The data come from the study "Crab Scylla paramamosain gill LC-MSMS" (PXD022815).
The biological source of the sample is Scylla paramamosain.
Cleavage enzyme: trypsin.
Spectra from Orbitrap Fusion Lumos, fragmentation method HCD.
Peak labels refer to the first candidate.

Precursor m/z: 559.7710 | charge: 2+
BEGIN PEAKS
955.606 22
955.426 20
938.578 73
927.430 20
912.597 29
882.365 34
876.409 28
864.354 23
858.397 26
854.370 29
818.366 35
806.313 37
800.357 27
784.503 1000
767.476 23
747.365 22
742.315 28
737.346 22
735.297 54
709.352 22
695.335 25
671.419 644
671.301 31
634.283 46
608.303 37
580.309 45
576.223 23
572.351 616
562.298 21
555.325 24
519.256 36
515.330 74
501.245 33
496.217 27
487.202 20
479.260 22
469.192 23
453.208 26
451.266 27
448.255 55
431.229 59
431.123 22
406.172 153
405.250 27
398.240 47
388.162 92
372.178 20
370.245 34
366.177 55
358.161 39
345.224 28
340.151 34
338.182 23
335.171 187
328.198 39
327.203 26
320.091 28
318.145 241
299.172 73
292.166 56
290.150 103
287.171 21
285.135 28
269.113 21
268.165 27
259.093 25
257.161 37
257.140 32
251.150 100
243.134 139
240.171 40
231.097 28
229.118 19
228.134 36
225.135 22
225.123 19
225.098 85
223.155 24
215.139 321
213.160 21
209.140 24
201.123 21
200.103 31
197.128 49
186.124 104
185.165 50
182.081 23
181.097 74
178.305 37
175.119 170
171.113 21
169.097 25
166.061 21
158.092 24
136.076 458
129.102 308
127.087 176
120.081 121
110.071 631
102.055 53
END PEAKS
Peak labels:
Imm-H	110.071
Imm-Y	136.076
a2	215.139
y3	406.172
b2	243.134
y3-H2O	388.162
int DLH	366.177
Imm-E	102.055
y5	634.283
int ELD	358.161
y4	519.256
int ELD-H2O	340.151
y4-H2O	501.245
y7	876.409
y7-H2O	858.397
int DLHS	453.208
y1	182.081
int LHS	338.182
y6	747.365
int LDLH	479.260
y2	269.113
b3	372.178
int EELD	487.202
b2-H2O	225.123
Candidate sequences:
#1 LEELDLHSY: 0.95
Mods: none
Formula: C50H75N11O18
Bonds covered: 7 of 8
Source protein: Nidogen (O3P69_001683, A0AAW0V3S5)
Protein's organism: Scylla paramamosain
Observed mass: 1117.527 Da